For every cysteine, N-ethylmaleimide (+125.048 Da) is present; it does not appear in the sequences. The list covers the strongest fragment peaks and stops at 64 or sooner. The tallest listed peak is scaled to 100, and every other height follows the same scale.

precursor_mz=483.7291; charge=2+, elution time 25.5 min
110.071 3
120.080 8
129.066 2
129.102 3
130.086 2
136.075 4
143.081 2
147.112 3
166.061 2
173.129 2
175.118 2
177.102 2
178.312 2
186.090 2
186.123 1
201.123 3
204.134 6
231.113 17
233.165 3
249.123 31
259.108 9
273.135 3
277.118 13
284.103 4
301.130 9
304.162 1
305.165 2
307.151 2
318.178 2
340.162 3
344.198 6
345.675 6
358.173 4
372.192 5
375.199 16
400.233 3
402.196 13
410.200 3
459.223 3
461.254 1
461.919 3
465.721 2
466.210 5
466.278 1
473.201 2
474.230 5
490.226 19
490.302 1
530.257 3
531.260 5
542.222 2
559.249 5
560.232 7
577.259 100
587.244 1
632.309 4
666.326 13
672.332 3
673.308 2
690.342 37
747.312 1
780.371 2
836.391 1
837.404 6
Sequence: EFISDGNGK, 0.99
Modifications: none
Elemental formula: C41H63N11O16
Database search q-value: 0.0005
Observed mass: 965.444 Da
Residues whose order the peaks leave open: none
Peak annotations:
110.071 3 ?
120.080 8 imm F
129.066 2 ?
129.102 3 y(1)-18
130.086 2 y(1)-17
136.075 4 ?
143.081 2 ?
147.112 3 y(1)
166.061 2 ?
173.129 2 internal IS-28
175.118 2 ?
177.102 2 ?
178.312 2 ?
186.090 2 ?
186.123 1 y(2)-18
201.123 3 internal IS
204.134 6 y(2)
231.113 17 ?
233.165 3 ?
249.123 31 a(2)
259.108 9 b(2)-18
273.135 3 ?
277.118 13 b(2)
284.103 4 ?
301.130 9 ?
304.162 1 ?
305.165 2 ?
307.151 2 ?
318.178 2 y(3)
340.162 3 ?
344.198 6 ?
345.675 6 y(7)(2+)
358.173 4 y(4)-17
372.192 5 b(3)-18
375.199 16 y(4)
400.233 3 ?
402.196 13 ?
410.200 3 y(8)-18(2+)
459.223 3 b(4)-18
461.254 1 ?
461.919 3 ?
465.721 2 ?
466.210 5 ?
466.278 1 ?
473.201 2 y(5)-17
474.230 5 ?
490.226 19 y(5)
490.302 1 ?
530.257 3 ?
531.260 5 ?
542.222 2 ?
559.249 5 y(6)-18
560.232 7 y(6)-17
577.259 100 y(6)
587.244 1 ?
632.309 4 ?
666.326 13 ?
672.332 3 y(7)-18
673.308 2 ?
690.342 37 y(7)
747.312 1 ?
780.371 2 ?
836.391 1 ?
837.404 6 y(8)

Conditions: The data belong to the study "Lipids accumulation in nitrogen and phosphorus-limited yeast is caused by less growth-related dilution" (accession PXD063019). Species in the dataset: Yarrowia lipolytica and Rhodotorula toruloides. Sample conditions: strain: IFO0880; material: cells; method: label-free data-dependent acquisition, Orbitrap Fusion Lumos. The peptides result from digestion with trypsin. How were the ions fragmented? By HCD.